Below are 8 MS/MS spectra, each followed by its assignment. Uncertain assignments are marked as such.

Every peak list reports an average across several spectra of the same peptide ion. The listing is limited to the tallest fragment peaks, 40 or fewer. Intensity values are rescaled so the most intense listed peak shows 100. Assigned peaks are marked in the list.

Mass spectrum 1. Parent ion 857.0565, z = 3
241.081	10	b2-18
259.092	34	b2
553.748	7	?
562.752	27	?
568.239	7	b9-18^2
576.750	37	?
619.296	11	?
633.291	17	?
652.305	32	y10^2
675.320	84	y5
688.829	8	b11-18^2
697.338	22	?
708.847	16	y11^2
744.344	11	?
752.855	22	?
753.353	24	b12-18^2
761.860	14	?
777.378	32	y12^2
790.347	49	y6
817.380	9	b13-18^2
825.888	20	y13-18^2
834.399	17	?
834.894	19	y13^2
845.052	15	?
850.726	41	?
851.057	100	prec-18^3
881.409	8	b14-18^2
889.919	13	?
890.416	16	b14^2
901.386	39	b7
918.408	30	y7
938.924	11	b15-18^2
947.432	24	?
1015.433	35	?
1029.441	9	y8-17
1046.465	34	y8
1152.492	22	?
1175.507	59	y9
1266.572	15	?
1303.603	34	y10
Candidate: EELEREN[+0.9840]N[+0.9840]HLKEQQN[+0.9840]GWQER
Confidence: 0.98
Molecular formula: C106H161N33O42; Monoisotopic mass: 2568.1477 Da; Cleavages seen: 10 of 19; Organism: Escherichia coli; Residues the ladder does not order: L3-N7, G16-R20

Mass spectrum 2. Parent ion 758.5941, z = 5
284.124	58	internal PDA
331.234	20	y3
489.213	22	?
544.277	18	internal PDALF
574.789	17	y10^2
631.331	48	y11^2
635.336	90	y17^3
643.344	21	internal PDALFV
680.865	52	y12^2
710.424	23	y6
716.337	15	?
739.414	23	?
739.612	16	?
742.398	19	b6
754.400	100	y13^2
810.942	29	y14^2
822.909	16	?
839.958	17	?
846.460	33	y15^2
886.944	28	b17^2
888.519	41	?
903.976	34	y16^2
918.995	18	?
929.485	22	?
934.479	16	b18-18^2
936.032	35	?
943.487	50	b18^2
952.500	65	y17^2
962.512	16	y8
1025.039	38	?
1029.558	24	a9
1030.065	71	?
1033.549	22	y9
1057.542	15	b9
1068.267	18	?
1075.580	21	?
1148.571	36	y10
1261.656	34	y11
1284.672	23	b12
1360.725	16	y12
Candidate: ELEKLEN[+0.9840]SLGGIKDMGGLPDALFVIDADHEHIAIK
Confidence: 0.90
Molecular formula: C168H270N42O55S; Monoisotopic mass: 3787.9342 Da; Cleavages seen: 16 of 34; Organism: Escherichia coli; Residues the ladder does not order: E1-E6, N7-L9, G10-I12, K13-G17, D28-H29, E30-I32, A33-K35

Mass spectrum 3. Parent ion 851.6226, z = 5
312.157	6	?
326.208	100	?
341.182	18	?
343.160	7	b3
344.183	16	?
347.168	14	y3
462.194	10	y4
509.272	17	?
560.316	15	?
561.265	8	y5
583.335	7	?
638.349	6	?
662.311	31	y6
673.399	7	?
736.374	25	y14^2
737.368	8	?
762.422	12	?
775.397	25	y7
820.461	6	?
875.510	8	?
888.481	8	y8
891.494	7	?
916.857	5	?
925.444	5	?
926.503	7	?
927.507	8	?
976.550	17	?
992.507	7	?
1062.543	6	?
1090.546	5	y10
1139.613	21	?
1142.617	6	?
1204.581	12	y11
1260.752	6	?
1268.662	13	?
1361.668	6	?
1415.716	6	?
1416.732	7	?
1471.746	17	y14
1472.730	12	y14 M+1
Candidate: DNLPEELNFKPVADAIFN[+0.9840]GGLVGENGAPGINSDIITVDGDR
Confidence: 0.45
Also possible: DNLPEELNFKPVADAIFNGGLVGEN[+0.9840]GAPGINSDIITVDGDR (prob. 0.40); none of these (prob. 0.15)
Organism: Escherichia coli

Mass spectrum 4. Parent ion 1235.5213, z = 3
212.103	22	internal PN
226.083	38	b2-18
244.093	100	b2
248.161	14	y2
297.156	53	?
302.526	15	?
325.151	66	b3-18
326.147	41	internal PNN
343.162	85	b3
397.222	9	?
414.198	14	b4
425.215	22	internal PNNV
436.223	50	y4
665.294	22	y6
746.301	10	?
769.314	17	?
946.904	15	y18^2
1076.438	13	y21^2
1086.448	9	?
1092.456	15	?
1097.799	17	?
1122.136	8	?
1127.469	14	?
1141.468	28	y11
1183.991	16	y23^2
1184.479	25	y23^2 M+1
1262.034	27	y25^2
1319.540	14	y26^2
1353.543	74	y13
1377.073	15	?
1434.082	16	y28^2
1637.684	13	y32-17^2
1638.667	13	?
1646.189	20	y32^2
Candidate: ENVAPNNVDNN[+0.9840]GVNTGSDGTMLHPDGSSMNNDGMTK
Confidence: 0.80
Also possible: ENVAPNNVDN[+0.9840]NGVNTGSDGTMLHPDGSSMNNDGMTK (prob. 0.05); none of these (prob. 0.15)

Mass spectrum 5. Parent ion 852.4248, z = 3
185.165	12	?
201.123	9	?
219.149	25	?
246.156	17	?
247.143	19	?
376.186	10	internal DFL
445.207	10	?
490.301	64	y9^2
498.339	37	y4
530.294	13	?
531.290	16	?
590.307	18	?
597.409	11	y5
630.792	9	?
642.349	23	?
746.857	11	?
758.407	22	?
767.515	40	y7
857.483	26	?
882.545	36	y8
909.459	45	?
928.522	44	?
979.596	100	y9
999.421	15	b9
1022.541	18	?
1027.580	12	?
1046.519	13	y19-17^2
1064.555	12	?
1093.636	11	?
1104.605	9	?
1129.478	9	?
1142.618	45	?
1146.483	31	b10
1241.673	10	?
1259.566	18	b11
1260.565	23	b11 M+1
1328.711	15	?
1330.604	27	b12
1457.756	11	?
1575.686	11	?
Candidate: EFGINHDADFLAMN[+0.9840]PN[+0.9840]GLVPLLR
Confidence: 0.90
Molecular formula: C115H175N29O35S; Monoisotopic mass: 2554.2526 Da; Cleavages seen: 9 of 22; Organism: Escherichia coli; Residues the ladder does not order: E1-D9, M13-N14, G17-L18, P20-R23

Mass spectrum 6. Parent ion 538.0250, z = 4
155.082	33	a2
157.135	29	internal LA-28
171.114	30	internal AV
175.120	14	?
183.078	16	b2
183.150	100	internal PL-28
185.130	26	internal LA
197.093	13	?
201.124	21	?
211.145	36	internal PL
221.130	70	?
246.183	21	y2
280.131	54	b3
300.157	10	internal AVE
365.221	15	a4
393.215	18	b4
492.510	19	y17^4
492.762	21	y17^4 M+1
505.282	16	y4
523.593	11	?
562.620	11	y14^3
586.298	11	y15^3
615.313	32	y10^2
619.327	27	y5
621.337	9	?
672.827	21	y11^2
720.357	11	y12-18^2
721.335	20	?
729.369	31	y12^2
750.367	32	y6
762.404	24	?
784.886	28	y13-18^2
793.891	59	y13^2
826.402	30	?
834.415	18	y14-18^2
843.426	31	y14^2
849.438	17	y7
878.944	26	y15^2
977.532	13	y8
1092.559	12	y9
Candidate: E[-18.0106]APLAVELDHDKVMNMQVK
Confidence: 0.99
Molecular formula: C93H153N25O29S2; Monoisotopic mass: 2148.0707 Da; Cleavages seen: 15 of 18; Residues the ladder does not order: E1-A2, M16-Q17, V18-K19

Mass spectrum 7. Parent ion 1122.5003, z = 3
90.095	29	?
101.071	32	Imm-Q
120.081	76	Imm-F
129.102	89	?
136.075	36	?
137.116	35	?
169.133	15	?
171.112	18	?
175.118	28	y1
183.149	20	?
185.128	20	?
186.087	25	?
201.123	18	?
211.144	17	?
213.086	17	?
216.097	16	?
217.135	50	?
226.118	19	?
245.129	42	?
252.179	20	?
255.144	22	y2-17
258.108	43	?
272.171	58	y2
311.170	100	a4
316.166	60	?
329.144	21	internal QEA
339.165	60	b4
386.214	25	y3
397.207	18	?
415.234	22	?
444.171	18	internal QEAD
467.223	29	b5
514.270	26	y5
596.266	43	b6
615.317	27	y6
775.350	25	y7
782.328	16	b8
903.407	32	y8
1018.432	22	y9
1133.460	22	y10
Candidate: E[-18.0106]AGVQEADFLAN[+0.9840]VDKLSEDAFDDQC[+57.0215]TGANPR
Confidence: 0.90
Molecular formula: C141H213N39O55S; Monoisotopic mass: 3364.4790 Da; Cleavages seen: 13 of 30; Organism: Escherichia coli; Residues the ladder does not order: E1-V4, A7-D8, F9-F21, G27-A28

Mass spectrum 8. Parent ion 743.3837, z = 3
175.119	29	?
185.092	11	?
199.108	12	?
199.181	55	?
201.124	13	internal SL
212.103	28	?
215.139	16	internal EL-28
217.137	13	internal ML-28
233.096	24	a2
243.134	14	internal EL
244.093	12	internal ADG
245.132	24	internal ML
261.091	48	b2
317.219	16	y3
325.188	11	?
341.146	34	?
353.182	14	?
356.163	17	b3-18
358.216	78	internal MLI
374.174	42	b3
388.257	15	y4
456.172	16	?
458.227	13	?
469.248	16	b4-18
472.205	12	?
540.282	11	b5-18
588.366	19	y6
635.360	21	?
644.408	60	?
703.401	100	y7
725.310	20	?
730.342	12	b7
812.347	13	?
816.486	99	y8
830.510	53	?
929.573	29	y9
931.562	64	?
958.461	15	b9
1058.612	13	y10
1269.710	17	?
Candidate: EMLIADGIDPN[+0.9840]ELLN[+0.9840]SLAAVK
Confidence: 0.99
Molecular formula: C97H162N22O35S; Monoisotopic mass: 2227.1294 Da; Cleavages seen: 11 of 20; Organism: Escherichia coli; Residues the ladder does not order: E1-M2, I4-G7, I8-D9, P10-N11, S16-L17, A19-K21

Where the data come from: Organism(s): Escherichia coli. Fragmentation: HCD.